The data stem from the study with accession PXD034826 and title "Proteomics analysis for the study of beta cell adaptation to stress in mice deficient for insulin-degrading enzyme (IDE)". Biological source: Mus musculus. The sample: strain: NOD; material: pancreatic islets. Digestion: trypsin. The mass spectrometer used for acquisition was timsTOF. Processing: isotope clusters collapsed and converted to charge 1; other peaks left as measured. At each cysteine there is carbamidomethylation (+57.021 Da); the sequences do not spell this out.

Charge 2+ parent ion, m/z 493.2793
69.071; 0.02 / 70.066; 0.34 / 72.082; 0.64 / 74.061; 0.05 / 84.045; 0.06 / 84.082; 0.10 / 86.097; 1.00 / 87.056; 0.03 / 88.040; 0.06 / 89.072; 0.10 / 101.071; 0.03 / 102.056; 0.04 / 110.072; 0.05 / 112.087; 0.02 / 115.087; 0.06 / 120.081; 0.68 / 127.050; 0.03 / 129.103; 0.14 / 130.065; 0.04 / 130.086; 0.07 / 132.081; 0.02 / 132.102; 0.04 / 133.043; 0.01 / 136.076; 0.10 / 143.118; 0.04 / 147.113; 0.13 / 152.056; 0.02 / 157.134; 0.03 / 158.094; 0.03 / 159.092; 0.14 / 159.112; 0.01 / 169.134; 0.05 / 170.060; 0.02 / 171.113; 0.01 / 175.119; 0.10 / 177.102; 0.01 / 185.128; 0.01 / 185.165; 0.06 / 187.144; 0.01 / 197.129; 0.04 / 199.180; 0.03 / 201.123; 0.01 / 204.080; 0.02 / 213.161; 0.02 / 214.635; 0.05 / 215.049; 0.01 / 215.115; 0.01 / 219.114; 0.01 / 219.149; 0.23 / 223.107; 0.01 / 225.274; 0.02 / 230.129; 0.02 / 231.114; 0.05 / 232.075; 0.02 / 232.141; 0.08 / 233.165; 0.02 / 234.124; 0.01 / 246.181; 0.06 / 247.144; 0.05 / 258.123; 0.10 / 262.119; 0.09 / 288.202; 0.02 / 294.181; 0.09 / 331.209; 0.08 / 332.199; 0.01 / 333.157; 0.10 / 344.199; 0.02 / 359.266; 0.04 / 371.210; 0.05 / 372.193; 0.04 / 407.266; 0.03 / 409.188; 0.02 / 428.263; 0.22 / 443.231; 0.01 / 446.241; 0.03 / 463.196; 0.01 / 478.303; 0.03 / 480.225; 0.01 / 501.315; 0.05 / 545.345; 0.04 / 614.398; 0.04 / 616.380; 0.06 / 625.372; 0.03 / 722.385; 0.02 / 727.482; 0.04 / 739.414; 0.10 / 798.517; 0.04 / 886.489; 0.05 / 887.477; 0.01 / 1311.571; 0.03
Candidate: VFNFALFK
Estimated confidence: high
Mods: none; Formula: C51H72N10O10; Monoisotopic mass: 984.5433 Da; Intensity explained: 56%; Neutral mass: 984.544 Da; Residues whose order the peaks leave open: none
Interpreted peaks:
Imm-V: 72.082
Imm-K-NH3: 84.082
Imm-L/I: 86.097
Imm-N: 87.056
Imm-F: 120.081
y1-H2O: 129.103
y1-NH3: 130.086
y1: 147.113
internal AL-CO: 157.134
internal AL: 185.128
internal FA: 219.114
a2: 219.149
internal FN-CO: 234.124
b2: 247.144
internal FN: 262.119
y2: 294.181
internal FAL: 332.199
internal NFA: 333.157
y3: 407.266
internal FNF: 409.188
internal NFAL: 446.241
y4: 478.303
internal FNFA: 480.225
y5: 625.372
y6-NH3: 722.385
y6: 739.414
y7: 886.489